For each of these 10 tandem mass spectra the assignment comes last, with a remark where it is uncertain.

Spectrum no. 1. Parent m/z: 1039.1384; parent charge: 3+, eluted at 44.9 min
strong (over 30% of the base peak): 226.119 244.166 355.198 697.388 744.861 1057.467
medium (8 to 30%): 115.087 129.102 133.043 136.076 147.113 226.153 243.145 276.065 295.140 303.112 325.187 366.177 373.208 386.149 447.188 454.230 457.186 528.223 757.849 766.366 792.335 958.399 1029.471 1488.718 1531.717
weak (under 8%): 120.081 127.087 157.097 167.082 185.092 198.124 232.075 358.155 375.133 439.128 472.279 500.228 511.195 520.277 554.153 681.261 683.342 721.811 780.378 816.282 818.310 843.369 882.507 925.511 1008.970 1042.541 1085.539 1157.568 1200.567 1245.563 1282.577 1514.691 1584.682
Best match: KLYDYC[+57.0215]DVPQC[+57.0215]AAPSFDC[+57.0215]GK[+43.0058]PQVEPK
Probability correct: 85%
Peak identities:
120.081	Imm-F
129.102	y1-H2O
133.043	Imm-C(cam)
136.076	Imm-Y
147.113	y1
157.097	internal PS-CO
167.082	internal PS-H2O
185.092	internal PS
198.124	internal PQ-CO
226.119	internal PQ
232.075	internal C[+57.0215]A
244.166	y2
276.065	internal C[+57.0215]D
303.112	internal C[+57.0215]AA
325.187	internal VPQ
355.198	y3-H2O
373.208	y3
375.133	internal C[+57.0215]DV
386.149	internal PQC[+57.0215]
439.128	internal DYC[+57.0215]
447.188	internal PSFD
454.230	internal PQVE
457.186	internal PQC[+57.0215]A
472.279	y4
520.277	b4
528.223	internal PQC[+57.0215]AA
554.153	internal DYC[+57.0215]D
683.342	b5
697.388	y6
721.811	b11++
757.849	y13-NH3++
766.366	y13++
843.369	b6
925.511	y8
958.399	b7
1029.471	a8
1057.467	b8
1085.539	y9
1200.567	y10
1282.577	b10
1514.691	y13-NH3
1531.717	y13
1584.682	b13

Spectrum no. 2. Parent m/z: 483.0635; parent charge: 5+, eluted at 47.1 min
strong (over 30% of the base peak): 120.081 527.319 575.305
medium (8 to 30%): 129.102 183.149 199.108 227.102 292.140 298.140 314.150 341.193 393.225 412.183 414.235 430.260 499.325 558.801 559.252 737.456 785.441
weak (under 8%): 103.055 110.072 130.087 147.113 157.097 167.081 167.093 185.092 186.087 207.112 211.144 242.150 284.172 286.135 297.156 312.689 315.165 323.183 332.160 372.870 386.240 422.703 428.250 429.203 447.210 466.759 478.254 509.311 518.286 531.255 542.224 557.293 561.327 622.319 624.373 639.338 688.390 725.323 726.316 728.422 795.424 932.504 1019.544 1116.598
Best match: KGEVLPLPEANFPSFPLPHH[+57.0215]K
Probability correct: 65%
Alternatives: KGEVLPLPEANFPSFPLPH[+57.0215]HK (confidence 10%)
These differ only in where the modification sits.
Peak identities (top candidate):
110.072	Imm-H
120.081	Imm-F
129.102	y1-H2O
130.087	y1-NH3
147.113	y1
157.097	internal PS-CO
167.081	internal PS-H2O
183.149	internal LP-CO
185.092	internal PS
186.087	internal AN
199.108	b4-NH3++
211.144	internal LP
227.102	internal PE
297.156	b3-H2O
298.140	b3-NH3
312.689	b6++
314.150	internal FPS-H2O
315.165	b3
323.183	y2-H2O
332.160	internal FPS
341.193	y2
372.870	y9+++
386.240	a4
393.225	y6++
412.183	internal PEAN
414.235	b4
466.759	y7++
478.254	y3
499.325	a5
509.311	b5-H2O
527.319	b5
557.293	y4-H2O
558.801	y9++
559.252	internal PEANF
575.305	y4
622.319	internal PLPEAN
624.373	b6
639.338	internal PLPHH[+57.0215]
688.390	y5
737.456	b7
785.441	y6
932.504	y7
1019.544	y8
1116.598	y9

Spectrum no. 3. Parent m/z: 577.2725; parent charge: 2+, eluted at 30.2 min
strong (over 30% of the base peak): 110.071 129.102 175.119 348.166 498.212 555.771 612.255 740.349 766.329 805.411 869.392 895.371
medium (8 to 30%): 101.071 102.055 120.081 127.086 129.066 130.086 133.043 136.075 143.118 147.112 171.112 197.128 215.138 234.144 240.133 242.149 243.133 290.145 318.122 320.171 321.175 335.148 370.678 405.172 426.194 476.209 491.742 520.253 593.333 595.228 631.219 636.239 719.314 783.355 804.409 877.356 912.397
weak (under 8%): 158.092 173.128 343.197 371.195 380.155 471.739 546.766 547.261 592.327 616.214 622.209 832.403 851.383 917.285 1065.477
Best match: [+43.0058]-AGLEKNYC[+57.0215]R
Probability correct: 85%
Alternatives: AGLEK[+43.0058]NYC[+57.0215]R (confidence 5%)
These differ only in where the modification sits.
Peak identities (top candidate):
102.055	Imm-E
133.043	Imm-C(cam)
136.075	Imm-Y
158.092	y1-NH3
175.119	y1
318.122	y2-NH3
335.148	y2
370.678	y5++
426.194	y6-H2O++
491.742	y7++
498.212	y3
520.253	y8++
595.228	y4-NH3
612.255	y4
740.349	y5
851.383	y6-H2O
869.392	y6

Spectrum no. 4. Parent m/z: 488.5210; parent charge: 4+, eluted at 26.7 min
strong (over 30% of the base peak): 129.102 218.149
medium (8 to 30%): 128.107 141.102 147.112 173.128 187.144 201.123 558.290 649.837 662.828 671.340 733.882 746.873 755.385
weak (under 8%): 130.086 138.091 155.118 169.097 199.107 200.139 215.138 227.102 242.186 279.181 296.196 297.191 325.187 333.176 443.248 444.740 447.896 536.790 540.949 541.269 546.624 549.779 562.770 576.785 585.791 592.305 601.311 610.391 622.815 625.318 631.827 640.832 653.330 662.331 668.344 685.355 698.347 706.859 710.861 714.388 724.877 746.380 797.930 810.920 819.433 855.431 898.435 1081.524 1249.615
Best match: VTIKPAPETEK[+43.0058]RPQDAK
Probability correct: 55%
Alternatives: VTIK[+43.0058]PAPETEKRPQDAK (confidence 20%)
These differ only in where the modification sits.
Peak identities (top candidate):
129.102	y1-H2O
130.086	y1-NH3
147.112	y1
173.128	a2
200.139	y2-H2O
201.123	b2
218.149	y2
296.196	b3-H2O
297.191	internal KPA
333.176	y3
443.248	y7++
447.896	y11+++
546.624	y14+++
549.779	y9-NH3++
558.290	y5
610.391	b6
622.815	y10++
662.331	y11-H2O++
662.828	y11-NH3++
671.340	y11++
698.347	y12-NH3++
706.859	y12++
714.388	y6
746.380	y13-H2O++
746.873	y13-NH3++
755.385	y13++
810.920	y14-NH3++
819.433	y14++

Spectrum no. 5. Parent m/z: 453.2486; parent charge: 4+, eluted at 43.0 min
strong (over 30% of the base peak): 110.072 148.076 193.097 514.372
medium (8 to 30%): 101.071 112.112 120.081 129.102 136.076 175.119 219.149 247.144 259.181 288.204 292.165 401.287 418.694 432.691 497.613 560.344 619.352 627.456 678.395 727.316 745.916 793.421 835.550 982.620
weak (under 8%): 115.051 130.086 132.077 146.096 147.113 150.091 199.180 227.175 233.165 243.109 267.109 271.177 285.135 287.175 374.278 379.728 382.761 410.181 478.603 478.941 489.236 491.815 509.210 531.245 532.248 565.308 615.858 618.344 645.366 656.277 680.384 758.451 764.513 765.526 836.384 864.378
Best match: [+57.0215]-YVGGQEHFAHLLILR
Probability correct: 65%
Alternatives: YVGGQE[+57.0215]HFAHLLILR (confidence 5%)
These differ only in where the modification sits.
Peak identities (top candidate):
101.071	Imm-Q
110.072	Imm-H
115.051	internal GG
120.081	Imm-F
136.076	Imm-Y
175.119	y1
193.097	a1
199.180	internal LL-CO
227.175	internal LL
243.109	internal GGQ
267.109	internal EH
271.177	y2-NH3
285.135	internal HF
288.204	y2
292.165	a2
382.761	y6++
401.287	y3
478.603	y12+++
478.941	y12+++ isotope
491.815	y8++
497.613	y13+++
514.372	y4
560.344	y9++
615.858	y10-H2O++
627.456	y5
680.384	y11-NH3++
745.916	y13++
764.513	y6
835.550	y7
982.620	y8

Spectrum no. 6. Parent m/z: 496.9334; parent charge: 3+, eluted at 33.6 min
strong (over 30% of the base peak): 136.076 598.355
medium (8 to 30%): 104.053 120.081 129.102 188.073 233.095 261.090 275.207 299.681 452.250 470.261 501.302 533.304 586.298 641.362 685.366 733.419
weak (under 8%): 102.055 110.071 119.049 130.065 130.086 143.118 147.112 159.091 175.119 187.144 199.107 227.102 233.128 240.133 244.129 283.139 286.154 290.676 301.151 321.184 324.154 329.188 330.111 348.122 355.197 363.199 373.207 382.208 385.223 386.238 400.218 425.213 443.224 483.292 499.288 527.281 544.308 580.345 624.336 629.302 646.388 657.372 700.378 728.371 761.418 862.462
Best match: no confident match

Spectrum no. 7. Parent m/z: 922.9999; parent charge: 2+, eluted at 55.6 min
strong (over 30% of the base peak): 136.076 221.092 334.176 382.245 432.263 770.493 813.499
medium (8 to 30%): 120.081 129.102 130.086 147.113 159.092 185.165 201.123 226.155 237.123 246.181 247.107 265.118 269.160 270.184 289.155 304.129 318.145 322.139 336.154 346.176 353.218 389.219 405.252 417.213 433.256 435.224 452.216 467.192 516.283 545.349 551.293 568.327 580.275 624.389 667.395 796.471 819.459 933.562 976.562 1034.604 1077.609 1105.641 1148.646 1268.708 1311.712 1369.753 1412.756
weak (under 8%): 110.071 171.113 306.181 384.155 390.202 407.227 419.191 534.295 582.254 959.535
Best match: YGLVTYATYPK[+43.0058]IWVK
Probability correct: 90%
Peak identities:
129.102	y1-H2O
130.086	y1-NH3
136.076	Imm-Y
147.113	y1
159.092	Imm-W
171.113	internal GL
201.123	internal VT
221.092	b2
237.123	internal TY-CO
246.181	y2
247.107	internal TY-H2O
265.118	internal TY
269.160	internal PK[+43.0058]
270.184	internal GLV
306.181	a3
318.145	internal TYA-H2O
334.176	b3
336.154	internal TYA
382.245	internal PK[+43.0058]I
432.263	y3
435.224	internal VTYA
516.283	b5-H2O
534.295	b5
545.349	y4
568.327	internal PK[+43.0058]IW
667.395	internal PK[+43.0058]IWV
796.471	y6-NH3
813.499	y6
959.535	y7-NH3
976.562	y7
1077.609	y8
1148.646	y9
1311.712	y10
1412.756	y11

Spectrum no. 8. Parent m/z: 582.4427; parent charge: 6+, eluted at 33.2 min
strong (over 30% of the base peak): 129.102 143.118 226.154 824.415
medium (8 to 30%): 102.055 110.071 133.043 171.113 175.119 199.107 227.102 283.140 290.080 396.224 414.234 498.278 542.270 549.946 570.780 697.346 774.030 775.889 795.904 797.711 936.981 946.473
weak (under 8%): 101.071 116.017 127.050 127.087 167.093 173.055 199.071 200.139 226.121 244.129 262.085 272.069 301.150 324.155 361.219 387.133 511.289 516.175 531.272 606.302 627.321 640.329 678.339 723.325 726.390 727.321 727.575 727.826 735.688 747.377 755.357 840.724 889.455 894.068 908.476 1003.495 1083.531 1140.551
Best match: unassigned

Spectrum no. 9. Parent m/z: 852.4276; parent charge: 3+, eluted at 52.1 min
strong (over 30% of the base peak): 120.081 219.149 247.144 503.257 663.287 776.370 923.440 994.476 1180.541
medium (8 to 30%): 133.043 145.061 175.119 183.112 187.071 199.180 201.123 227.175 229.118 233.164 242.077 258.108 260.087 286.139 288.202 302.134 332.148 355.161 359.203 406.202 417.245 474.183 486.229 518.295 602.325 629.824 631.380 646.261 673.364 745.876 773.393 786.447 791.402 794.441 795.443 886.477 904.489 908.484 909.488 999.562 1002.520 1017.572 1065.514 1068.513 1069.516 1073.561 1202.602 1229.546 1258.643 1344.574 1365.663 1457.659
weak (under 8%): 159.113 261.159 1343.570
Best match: EVGTPHGIILD[+57.0215]SVDAAFIC[+57.0215]PGSSR
Probability correct: 70%
Peak identities:
120.081	Imm-F
133.043	Imm-C(cam)
145.061	internal GS
175.119	y1
187.071	internal DA
199.180	internal II-CO
201.123	a2
227.175	internal II
229.118	b2
233.164	internal FI-CO
242.077	internal D[+57.0215]S-H2O
258.108	internal DAA
260.087	internal D[+57.0215]S
261.159	internal FI
286.139	b3
302.134	internal SVD
332.148	y6++
406.202	y4
474.183	internal D[+57.0215]SVD
486.229	y5-NH3
503.257	y5
629.824	b12-H2O++
646.261	y6-NH3
663.287	y6
745.876	b14++
773.393	b8-H2O
776.370	y7
791.402	b8
886.477	b9-H2O
904.489	b9
923.440	y8
994.476	y9
999.562	b10-H2O
1017.572	b10
1065.514	y10
1180.541	y11
1258.643	b12-H2O

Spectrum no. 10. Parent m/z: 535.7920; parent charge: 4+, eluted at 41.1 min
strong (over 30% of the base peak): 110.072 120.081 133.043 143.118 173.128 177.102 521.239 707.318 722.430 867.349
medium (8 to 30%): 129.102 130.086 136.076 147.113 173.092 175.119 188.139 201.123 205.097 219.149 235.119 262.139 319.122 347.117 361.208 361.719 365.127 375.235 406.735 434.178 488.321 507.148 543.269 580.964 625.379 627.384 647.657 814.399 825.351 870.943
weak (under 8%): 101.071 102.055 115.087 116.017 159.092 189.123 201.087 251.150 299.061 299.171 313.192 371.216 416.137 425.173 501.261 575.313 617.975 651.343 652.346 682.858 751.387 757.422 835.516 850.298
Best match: [+57.0215]-LQQVLHAGSGPC[+57.0215]LPHLLSR
Probability correct: 70%
Peak identities:
101.071	Imm-Q
110.072	Imm-H
133.043	Imm-C(cam)
143.118	a1
175.119	y1
299.171	b2
313.192	y5++
361.719	y6++
375.235	y3
488.321	y4
501.261	y14+++
575.313	y10++
625.379	y5
682.858	y13++
722.430	y6
751.387	y14++
835.516	y7

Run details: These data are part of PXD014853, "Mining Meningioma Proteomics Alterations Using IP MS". The sample analysed here came from Homo sapiens. Sample details: material: brain tumor tissue lysate; treatment: immunoprecipitation with anti-ANXA2 antibody; extract: ANXA2 immunoprecipitate, SDS-PAGE separated. Protein cleavage by trypsin. Tandem mass spectra were obtained on Q Exactive by means of HCD fragmentation.